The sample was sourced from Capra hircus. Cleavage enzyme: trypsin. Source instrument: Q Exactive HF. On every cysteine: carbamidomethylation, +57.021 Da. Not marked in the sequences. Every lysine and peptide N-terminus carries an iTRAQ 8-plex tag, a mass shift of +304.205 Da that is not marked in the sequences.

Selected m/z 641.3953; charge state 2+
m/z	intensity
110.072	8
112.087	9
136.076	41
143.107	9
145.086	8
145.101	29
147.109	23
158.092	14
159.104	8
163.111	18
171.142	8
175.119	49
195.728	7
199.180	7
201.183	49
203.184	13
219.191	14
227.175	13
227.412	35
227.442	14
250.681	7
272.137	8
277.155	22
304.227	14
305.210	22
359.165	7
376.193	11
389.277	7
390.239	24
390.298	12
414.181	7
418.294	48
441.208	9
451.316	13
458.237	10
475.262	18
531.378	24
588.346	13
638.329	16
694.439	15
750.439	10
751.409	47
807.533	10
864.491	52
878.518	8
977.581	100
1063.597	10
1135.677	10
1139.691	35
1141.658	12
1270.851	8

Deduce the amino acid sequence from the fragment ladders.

Precursor at m/z 641.3953 and 2+, hence neutral mass 1280.776 Da.

Starting from water plus a proton (19.018), the y series reads from the C-terminus:
y1 175.119: +156.101 = R
y3 376.193: +201.074 = possibly N + S (order not shown)
y4 475.262: +99.069 = V
y5 588.346: +113.084 = L/I
y6 751.409: +163.063 = Y
y7 864.491: +113.082 = L/I
From the end of the y ladder to the whole peptide (MH+): 417.29 = L/I with the terminal +304.21

b series, N-terminal end first, starting from the mass of a proton (1.007):
b1 418.294: +417.287 = L/I with the terminal +304.21
b2 531.378: +113.084 = L/I
b3 694.439: +163.061 = Y
b4 807.533: +113.094 = L/I

So far the sequence reads LLYLV[201.074 Da]R, with masses in place of the unread parts. Mass does not tell L from I, so L stands for either.

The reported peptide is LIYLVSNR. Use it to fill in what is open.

201.074 Da is SN, whose residues add up to 201.075.
Total: 1280.776 Da calculated, 1280.776 Da from the precursor.

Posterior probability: 99%
Identified fragments: immonium R-NH3 at 112.087, immonium Y at 136.076, y(1)-NH3 at 158.092, y(1) at 175.119, y(2)-NH3 at 272.137, intact tag at 305.210, y(3)-NH3 at 359.165, y(3) at 376.193, internal-IYL at 390.239, a(1) at 390.298, b(1) at 418.294, y(4)-NH3 at 458.237, y(4) at 475.262, b(2) at 531.378, y(5) at 588.346, b(3) at 694.439, y(6) at 751.409, b(4) at 807.533, y(7) at 864.491